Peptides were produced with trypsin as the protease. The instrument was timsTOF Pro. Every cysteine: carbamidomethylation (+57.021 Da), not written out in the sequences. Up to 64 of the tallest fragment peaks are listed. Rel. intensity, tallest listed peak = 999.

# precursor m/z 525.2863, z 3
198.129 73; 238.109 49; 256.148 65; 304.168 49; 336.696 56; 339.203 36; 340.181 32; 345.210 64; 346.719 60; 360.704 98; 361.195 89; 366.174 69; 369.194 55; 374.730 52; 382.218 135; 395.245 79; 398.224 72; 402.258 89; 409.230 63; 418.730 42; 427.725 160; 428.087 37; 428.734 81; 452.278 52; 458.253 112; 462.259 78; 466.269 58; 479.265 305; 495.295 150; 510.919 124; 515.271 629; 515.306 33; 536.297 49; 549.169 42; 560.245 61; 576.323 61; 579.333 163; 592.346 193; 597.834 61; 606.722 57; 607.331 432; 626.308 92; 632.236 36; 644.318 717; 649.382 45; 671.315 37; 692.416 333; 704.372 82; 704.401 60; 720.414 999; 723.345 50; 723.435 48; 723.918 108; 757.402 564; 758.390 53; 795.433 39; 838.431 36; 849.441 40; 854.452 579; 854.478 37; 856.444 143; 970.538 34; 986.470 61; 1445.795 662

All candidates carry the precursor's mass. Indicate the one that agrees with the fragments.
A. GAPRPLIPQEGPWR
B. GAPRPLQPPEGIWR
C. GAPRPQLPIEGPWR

(C)
A count of matched b and y ions gives 9 for A, 12 for B and 15 for C.

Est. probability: 99%
Ion assignments: 304.17 b(6)++, 339.20 int PQL, 360.70 b(7)++, 361.20 y(2), 382.22 b(4), 409.23 b(8)++, 418.73 y(7)-H2O++, 427.73 y(7)++, 458.25 y(3), 479.27 b(5), 515.27 y(4), 579.33 a(6), 607.33 b(6), 626.31 y(5)-H2O, 644.32 y(5), 692.42 a(7), 720.41 b(7), 757.40 y(6), 854.45 y(7), 1445.80 y(12)